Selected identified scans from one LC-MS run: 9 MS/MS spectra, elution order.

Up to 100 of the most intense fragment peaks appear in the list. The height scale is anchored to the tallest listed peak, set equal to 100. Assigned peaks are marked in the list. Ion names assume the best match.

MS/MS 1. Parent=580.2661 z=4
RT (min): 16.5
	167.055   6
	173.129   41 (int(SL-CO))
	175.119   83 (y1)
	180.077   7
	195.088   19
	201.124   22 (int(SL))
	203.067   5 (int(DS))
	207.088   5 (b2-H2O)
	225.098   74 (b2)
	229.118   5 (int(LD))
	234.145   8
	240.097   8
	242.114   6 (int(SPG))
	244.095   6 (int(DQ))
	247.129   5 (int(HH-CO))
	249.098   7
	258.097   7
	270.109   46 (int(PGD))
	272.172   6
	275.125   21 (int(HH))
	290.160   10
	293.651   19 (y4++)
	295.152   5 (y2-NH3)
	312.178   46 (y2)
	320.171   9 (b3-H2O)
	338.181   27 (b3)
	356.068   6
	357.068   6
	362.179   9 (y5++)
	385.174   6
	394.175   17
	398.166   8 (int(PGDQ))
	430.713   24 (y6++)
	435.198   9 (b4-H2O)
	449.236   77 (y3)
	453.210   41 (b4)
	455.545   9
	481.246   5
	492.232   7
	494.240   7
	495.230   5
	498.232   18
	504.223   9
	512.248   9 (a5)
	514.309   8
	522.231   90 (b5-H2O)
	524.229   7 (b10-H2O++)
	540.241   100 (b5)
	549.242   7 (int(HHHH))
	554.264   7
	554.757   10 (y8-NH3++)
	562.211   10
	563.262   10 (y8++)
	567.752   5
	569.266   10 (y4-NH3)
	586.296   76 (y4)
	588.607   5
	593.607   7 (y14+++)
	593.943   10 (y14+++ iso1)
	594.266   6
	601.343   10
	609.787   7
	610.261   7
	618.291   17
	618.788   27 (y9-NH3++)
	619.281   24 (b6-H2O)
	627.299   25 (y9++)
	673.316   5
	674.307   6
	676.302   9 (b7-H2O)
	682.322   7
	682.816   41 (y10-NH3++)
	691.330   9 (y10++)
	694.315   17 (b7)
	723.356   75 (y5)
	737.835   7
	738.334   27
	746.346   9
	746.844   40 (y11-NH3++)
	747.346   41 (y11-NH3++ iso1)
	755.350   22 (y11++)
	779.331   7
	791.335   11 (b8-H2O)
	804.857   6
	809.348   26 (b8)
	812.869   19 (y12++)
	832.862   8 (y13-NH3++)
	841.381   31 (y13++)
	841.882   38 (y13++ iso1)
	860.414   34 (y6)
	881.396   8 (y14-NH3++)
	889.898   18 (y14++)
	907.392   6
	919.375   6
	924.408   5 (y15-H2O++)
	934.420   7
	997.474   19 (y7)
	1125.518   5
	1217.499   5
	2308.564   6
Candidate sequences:
  HSLDSPGDQQQQHHHHHHR (99%)
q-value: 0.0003

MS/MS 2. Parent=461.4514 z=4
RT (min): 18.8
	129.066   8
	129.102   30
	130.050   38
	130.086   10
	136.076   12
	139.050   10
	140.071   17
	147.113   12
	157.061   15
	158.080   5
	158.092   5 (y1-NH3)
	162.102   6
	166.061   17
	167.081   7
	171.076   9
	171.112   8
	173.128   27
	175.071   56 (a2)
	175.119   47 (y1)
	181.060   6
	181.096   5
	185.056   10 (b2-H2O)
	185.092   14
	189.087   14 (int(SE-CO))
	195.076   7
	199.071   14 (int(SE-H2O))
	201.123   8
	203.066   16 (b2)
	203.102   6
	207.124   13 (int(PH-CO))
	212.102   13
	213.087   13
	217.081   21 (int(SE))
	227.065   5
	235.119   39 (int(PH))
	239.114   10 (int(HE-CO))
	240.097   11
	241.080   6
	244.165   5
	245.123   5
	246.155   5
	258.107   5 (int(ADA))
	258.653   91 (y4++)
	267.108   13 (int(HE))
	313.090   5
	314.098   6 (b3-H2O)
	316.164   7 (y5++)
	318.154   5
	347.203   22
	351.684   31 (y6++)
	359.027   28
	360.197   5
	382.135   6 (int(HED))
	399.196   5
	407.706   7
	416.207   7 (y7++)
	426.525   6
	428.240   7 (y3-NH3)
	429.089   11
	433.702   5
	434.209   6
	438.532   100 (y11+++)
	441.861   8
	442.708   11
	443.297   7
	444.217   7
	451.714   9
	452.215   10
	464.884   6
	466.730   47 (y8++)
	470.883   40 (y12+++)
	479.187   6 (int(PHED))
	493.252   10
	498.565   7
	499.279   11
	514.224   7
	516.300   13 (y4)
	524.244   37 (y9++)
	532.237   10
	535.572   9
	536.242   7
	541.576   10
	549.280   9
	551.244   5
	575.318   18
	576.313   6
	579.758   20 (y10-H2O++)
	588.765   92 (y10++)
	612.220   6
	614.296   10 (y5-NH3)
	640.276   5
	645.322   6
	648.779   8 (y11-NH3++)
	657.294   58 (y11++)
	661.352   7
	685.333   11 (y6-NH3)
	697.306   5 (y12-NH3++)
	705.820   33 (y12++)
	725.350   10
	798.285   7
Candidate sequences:
  DSETPHEDTEADANRR (99%)
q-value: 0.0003

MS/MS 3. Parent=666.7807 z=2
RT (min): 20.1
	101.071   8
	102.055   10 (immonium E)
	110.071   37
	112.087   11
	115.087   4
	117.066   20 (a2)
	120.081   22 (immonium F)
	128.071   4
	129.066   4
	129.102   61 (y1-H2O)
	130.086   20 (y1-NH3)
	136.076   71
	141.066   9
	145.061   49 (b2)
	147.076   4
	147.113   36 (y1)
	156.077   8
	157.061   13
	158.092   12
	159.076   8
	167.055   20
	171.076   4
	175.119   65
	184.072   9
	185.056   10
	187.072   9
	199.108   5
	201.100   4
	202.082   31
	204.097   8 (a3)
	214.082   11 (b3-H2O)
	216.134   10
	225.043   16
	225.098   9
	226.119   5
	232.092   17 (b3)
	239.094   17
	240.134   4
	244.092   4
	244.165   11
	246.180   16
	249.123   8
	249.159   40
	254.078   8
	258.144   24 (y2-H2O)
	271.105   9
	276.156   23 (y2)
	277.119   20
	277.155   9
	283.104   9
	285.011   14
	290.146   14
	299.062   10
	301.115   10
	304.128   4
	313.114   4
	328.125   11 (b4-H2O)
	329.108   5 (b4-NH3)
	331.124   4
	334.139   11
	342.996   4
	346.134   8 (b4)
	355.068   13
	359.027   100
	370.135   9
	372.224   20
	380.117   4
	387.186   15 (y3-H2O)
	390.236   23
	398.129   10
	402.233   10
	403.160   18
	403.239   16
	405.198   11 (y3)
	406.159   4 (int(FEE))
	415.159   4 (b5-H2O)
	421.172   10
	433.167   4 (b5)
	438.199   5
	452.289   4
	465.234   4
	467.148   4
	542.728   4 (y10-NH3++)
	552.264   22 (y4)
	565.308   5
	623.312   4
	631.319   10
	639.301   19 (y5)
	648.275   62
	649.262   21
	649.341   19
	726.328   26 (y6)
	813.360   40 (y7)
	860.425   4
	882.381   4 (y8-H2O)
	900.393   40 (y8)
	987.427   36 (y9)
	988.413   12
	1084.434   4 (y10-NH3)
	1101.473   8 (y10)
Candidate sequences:
  SGSNSSSSSFEEK (99%)
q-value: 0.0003

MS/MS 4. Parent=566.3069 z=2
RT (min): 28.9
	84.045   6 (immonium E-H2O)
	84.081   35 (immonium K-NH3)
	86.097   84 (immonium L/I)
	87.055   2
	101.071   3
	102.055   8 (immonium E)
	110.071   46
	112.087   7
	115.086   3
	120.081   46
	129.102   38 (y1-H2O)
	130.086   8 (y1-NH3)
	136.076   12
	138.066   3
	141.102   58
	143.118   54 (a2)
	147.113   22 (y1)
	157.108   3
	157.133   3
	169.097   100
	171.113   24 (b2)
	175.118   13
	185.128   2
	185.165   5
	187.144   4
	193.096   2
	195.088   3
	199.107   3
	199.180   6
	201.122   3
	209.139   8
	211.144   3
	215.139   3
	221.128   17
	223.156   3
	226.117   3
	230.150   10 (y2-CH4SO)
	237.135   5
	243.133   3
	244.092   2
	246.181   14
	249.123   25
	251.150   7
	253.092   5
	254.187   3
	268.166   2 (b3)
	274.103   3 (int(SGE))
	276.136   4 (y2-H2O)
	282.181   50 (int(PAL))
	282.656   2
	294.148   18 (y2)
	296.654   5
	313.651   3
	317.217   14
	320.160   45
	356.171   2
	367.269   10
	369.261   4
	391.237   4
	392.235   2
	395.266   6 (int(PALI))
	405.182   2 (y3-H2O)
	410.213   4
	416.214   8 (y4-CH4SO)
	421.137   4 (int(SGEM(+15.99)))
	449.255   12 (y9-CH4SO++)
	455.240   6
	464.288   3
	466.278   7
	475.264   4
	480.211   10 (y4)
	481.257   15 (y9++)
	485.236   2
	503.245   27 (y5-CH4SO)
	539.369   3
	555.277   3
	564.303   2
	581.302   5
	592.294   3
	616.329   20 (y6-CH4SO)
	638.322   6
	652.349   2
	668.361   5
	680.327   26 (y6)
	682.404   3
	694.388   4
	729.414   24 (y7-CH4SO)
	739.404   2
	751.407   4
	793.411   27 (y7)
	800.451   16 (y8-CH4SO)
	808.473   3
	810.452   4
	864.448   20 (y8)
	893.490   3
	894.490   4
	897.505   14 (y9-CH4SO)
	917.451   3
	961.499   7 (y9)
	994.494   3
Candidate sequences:
  AVPALISGEM(+15.99)K (99%)
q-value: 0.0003

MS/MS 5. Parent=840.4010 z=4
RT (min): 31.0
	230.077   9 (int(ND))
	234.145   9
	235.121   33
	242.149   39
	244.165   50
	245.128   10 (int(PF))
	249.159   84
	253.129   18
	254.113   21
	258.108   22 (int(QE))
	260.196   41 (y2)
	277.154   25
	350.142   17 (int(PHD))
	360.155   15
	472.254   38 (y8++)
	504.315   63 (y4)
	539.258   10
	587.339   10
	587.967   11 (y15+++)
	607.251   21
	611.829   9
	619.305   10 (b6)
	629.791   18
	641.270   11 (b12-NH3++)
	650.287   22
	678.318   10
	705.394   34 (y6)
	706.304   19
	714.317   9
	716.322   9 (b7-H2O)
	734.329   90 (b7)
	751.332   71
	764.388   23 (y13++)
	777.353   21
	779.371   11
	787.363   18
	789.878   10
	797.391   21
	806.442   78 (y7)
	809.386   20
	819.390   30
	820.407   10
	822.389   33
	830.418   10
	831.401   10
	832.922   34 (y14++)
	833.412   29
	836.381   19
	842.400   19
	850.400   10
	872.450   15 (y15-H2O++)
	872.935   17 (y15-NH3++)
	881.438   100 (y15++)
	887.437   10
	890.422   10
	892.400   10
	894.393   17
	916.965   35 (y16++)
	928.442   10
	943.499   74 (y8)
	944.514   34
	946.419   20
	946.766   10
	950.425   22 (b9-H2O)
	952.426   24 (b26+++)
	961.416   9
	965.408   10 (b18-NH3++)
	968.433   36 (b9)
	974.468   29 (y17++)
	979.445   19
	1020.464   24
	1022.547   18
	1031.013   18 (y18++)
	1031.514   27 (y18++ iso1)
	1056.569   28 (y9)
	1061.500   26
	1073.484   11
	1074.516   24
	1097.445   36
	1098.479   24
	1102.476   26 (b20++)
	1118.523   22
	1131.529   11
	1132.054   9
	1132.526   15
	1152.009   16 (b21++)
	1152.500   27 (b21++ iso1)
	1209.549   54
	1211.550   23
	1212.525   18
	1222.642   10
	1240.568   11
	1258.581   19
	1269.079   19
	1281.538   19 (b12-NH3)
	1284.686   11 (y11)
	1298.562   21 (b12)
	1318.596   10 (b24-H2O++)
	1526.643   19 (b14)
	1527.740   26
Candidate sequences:
  KSTSTNDFSENSLDAPHDQEVIHTSNPFLK (99%)
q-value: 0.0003

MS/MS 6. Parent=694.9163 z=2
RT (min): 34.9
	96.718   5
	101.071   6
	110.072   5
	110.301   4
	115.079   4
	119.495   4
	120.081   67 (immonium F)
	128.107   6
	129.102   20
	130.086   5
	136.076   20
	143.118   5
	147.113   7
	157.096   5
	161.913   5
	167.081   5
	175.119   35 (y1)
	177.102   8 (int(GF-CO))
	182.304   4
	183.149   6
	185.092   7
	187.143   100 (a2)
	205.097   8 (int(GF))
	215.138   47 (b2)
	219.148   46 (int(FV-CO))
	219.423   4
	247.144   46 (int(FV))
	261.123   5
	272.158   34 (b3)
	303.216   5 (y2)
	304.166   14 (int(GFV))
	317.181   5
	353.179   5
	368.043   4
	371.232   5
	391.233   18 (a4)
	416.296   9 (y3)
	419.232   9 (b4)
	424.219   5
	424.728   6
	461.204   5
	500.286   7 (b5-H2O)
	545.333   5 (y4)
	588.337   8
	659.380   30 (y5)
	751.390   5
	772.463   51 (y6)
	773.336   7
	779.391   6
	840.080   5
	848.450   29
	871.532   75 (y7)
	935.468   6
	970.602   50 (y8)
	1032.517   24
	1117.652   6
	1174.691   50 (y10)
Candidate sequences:
  TLGFVVINEIKR (99%)
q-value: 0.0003

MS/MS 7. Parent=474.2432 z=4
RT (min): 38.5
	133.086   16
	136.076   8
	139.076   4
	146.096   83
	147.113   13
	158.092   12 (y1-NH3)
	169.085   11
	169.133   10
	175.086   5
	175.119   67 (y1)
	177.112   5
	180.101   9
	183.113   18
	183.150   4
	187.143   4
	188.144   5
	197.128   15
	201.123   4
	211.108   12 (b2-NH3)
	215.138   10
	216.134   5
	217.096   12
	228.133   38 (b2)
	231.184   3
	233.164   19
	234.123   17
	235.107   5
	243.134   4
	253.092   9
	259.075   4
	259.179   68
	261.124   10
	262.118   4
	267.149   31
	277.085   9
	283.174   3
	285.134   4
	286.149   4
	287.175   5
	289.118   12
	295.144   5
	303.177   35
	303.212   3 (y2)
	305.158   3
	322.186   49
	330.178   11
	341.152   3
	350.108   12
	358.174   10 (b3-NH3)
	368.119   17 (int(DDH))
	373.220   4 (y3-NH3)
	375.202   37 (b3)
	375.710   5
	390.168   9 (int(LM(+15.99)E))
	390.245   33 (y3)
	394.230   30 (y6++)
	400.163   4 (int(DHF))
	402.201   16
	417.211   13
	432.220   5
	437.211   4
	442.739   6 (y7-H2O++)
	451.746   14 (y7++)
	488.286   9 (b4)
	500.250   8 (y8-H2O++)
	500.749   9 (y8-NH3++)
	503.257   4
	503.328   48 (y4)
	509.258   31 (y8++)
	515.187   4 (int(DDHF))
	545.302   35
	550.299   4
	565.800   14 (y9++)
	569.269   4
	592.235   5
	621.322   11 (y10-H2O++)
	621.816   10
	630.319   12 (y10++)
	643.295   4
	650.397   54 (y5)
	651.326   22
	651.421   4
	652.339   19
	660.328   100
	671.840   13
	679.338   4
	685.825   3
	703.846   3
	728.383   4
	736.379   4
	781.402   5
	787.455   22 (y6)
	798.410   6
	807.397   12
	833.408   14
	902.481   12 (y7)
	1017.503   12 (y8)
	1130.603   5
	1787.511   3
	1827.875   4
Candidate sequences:
  LNFLM(+15.99)EIDDHFISKR (99%)
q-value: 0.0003

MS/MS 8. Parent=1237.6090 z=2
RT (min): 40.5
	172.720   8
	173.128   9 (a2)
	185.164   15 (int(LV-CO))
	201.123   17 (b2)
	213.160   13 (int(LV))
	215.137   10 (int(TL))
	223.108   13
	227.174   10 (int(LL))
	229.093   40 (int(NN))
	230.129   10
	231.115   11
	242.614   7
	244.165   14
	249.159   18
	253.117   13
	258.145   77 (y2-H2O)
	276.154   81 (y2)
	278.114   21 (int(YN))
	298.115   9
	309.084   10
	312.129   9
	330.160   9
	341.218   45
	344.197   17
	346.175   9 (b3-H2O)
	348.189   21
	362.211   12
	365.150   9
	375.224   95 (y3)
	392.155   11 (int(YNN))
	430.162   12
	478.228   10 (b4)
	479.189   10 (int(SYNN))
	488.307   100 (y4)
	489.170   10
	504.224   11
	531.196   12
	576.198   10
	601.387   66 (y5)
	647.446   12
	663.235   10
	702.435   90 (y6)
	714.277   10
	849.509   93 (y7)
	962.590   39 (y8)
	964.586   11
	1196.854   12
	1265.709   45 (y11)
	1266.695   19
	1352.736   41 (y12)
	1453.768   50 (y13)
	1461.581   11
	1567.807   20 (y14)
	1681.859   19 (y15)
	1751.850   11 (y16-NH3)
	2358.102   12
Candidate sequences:
  ISYNNNSNNTSSSEIFTLLVEK (99%)
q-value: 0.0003

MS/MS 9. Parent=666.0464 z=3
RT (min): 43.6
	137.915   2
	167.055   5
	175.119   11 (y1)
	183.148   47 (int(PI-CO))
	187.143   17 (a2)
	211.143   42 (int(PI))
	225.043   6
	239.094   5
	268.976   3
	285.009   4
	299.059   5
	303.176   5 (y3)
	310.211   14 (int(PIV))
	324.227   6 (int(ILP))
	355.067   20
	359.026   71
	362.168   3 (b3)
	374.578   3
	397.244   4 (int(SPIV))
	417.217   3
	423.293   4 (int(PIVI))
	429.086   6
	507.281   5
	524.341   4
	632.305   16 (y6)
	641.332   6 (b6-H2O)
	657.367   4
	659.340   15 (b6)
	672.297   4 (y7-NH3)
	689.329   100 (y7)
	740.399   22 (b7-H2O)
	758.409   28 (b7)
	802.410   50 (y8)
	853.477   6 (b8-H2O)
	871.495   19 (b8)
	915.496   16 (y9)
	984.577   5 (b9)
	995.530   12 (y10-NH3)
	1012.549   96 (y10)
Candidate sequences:
  TLM(+15.99)SPIVILPLLGNSQGAR (99%)
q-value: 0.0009

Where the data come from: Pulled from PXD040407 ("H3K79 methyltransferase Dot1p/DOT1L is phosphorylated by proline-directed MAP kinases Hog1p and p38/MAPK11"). Sample species: Saccharomyces cerevisiae. Recorded for this sample: material: purified Dot1p protein (gel band). Digested with trypsin. The mass spectrometer was Q Exactive HF.